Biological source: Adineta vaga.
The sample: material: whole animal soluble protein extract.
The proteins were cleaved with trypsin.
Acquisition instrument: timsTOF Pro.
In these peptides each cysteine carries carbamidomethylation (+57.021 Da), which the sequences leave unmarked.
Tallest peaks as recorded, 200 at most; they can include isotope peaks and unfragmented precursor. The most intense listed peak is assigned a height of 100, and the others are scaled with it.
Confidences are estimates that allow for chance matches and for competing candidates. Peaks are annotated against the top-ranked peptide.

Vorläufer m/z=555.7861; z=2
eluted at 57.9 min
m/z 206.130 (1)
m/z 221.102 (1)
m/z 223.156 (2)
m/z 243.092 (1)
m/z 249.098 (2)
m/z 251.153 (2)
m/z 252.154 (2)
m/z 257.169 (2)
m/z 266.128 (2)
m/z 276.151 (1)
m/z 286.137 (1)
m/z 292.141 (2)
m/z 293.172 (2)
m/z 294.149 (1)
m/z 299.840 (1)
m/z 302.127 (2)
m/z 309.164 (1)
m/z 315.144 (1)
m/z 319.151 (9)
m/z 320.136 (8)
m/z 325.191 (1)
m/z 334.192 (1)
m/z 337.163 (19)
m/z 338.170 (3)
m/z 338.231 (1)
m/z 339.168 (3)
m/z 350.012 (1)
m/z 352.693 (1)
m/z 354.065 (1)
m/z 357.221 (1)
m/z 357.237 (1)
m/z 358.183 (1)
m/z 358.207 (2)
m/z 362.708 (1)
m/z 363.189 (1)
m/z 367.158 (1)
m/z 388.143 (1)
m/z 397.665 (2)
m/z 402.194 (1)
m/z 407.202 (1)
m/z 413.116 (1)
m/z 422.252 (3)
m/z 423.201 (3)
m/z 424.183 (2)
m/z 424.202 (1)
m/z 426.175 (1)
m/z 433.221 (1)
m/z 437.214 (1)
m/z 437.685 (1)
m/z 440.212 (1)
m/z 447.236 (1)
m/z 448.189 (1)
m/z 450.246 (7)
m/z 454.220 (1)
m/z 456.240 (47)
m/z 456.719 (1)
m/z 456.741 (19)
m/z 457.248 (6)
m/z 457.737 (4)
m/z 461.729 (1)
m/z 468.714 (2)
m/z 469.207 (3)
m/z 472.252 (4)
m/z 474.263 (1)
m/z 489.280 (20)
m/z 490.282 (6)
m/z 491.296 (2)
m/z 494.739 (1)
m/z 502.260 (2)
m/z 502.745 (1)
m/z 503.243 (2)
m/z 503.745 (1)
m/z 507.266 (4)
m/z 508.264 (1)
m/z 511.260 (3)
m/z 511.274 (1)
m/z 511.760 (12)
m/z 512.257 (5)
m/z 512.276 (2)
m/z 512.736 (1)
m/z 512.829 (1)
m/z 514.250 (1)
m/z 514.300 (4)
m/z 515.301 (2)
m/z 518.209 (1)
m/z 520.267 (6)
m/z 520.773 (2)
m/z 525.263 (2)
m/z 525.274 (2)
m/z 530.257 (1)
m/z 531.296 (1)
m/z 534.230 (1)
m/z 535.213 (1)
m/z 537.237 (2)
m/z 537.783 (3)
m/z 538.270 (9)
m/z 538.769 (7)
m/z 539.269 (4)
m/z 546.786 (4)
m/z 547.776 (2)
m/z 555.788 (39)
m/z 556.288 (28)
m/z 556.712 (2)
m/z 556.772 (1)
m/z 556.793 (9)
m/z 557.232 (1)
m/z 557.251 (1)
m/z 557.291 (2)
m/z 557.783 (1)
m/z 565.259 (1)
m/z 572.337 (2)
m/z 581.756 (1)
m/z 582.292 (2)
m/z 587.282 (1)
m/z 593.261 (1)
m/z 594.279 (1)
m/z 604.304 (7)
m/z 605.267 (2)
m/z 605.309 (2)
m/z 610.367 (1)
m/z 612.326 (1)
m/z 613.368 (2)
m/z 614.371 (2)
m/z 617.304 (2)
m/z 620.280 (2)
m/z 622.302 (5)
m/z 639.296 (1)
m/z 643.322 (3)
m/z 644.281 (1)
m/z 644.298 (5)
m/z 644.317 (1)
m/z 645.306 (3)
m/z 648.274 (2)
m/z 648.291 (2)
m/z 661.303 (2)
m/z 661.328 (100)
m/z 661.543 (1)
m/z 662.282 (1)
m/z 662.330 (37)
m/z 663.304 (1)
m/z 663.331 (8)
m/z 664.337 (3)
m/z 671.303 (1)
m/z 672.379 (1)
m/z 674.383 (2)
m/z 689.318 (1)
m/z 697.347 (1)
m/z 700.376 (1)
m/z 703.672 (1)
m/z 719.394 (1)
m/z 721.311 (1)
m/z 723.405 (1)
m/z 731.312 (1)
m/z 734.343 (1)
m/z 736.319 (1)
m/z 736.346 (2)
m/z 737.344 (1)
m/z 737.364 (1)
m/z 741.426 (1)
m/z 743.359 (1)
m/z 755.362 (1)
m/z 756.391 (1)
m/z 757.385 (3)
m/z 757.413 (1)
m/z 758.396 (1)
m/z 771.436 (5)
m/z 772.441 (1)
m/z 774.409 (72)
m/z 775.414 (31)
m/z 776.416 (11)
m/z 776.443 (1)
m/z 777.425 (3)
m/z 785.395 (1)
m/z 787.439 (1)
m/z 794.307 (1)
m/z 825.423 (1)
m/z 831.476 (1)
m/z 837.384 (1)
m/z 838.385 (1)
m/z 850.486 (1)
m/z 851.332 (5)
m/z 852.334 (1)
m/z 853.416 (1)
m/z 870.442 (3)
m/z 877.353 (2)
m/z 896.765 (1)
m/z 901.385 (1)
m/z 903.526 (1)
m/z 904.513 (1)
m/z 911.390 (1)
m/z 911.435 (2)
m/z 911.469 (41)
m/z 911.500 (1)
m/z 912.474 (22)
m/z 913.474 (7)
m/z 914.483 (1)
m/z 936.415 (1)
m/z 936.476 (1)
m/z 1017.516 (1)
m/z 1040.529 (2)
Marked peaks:
489.280	y_4
604.304	y_5
661.328	y_6
774.409	y_7
911.469	y_8
456.240	y_8^2
520.267	y_9^2
337.163	b_3
450.246	b_4
507.266	b_5
622.302	b_6
736.346	b_7
837.384	b_8
357.221	y_3-H2O
358.207	y_3-NH3
472.252	y_4-NH3
587.282	y_5-NH3
643.322	y_6-H2O
644.298	y_6-NH3
756.391	y_7-H2O
757.385	y_7-NH3
447.236	y_8-H2O^2
511.260	y_9-H2O^2
511.760	y_9-NH3^2
319.151	b_3-H2O
320.136	b_3-NH3
433.221	b_4-NH3
605.267	b_6-NH3
309.164	a_3
422.252	a_4
546.786	precursor-H2O^2
555.788	precursor^2
223.156	internal HL-CO
251.153	internal HL
423.201	internal HLGD
424.202	internal HLGD isotope
456.741	y_8^2 isotope
490.282	y_4 isotope
512.257	y_9-NH3^2 isotope
556.288	precursor^2 isotope
556.793	precursor^2 2nd isotope
557.291	precursor^2 3rd isotope
605.309	y_5 isotope
645.306	y_6-NH3 isotope
662.330	y_6 isotope
663.331	y_6 2nd isotope
664.337	y_6 3rd isotope
737.344	b_7 isotope
775.414	y_7 isotope
776.416	y_7 2nd isotope
777.425	y_7 3rd isotope
838.385	b_8 isotope
912.474	y_8 isotope
913.474	y_8 2nd isotope
914.483	y_8 3rd isotope
Peptide matches:
1) AQHLGDNTVR | 0.99
Mods: none
Calculated monoisotopic mass: 1109.5578 Da
Share of listed intensity explained: 74%
Measured neutral mass: 1109.558 Da